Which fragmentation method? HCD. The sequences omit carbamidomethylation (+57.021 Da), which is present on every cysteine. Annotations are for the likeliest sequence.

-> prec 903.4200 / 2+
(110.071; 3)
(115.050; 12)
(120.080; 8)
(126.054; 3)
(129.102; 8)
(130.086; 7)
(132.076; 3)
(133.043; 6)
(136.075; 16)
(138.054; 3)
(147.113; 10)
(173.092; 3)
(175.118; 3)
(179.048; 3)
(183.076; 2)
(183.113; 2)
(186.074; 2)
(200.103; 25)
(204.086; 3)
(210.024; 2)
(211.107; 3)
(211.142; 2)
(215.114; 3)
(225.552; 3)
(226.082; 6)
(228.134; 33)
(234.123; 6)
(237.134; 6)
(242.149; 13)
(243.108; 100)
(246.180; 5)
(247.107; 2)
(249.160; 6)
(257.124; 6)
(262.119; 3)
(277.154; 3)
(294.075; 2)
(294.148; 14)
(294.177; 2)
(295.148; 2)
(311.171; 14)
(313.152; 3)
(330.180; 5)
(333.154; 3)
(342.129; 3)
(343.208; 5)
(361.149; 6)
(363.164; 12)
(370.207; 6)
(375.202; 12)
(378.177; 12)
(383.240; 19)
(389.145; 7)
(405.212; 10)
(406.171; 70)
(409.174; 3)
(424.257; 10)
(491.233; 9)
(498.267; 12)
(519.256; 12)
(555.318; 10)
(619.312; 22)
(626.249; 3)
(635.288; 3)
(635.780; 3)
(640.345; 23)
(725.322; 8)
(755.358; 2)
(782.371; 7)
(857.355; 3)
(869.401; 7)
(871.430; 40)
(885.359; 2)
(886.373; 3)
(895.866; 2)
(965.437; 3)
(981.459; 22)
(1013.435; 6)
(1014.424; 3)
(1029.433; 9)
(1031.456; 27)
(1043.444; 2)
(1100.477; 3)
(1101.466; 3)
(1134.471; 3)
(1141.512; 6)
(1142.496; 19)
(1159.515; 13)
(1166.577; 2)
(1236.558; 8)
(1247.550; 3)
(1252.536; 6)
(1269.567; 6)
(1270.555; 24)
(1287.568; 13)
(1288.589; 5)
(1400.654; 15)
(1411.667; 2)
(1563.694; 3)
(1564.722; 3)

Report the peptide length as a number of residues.
14 residues long.

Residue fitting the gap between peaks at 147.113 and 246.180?
The gap amounts to 99.067; the matching residue is valine (V) at residue mass 99.068.

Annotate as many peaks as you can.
{"147.11": "y1+ +K", "246.18": "y2+ +V", "383.24": "y3+ +H", "498.27": "y4+ +D", "871.43": "y7+ +PFE", "1031.46": "y8+ +C", "1159.52": "y9+ +Q", "1287.57": "y10+ +Q", "1400.65": "y11+ +L", "782.37": "y12++ +Y", "115.05": "b1+ +[+43.0058]-A", "243.11": "b2+ +Q", "406.17": "b3+ +Y", "519.26": "b4+ +L", "129.10": "y1-H2O+", "130.09": "y1-NH3+", "1014.42": "y8-NH3+", "1141.51": "y9-H2O+", "1142.50": "y9-NH3+", "1269.57": "y10-H2O+", "1270.56": "y10-NH3+", "635.29": "y10-H2O++", "635.78": "y10-NH3++", "226.08": "b2-NH3+", "389.15": "b3-NH3+", "215.11": "a2+", "378.18": "a3+", "237.13": "int(HV)", "242.15": "int(LQ)", "249.16": "int(YL-CO)", "257.12": "int(QQ)", "277.15": "int(YL)", "370.21": "int(LQQ)", "405.21": "int(QYL)", "725.32": "int(PFEDHV)", "110.07": "H immonium", "120.08": "F immonium", "133.04": "C(cam) immonium", "136.08": "Y immonium"}

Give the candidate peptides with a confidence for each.
[+43.0058]-AQYLQQCPFEDHVK - 0.99

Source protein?
Albumin (ALB, P02768), residues 52 to 65.

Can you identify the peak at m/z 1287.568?
What appears at m/z 1287.568 is y10+, namely the last 10 residues (QQCPFEDHVK), charge 1+.

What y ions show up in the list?
y1, y2, y3, y4, y7, y8, y9, y10, y11 and y12.

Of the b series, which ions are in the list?
b1, b2, b3 and b4.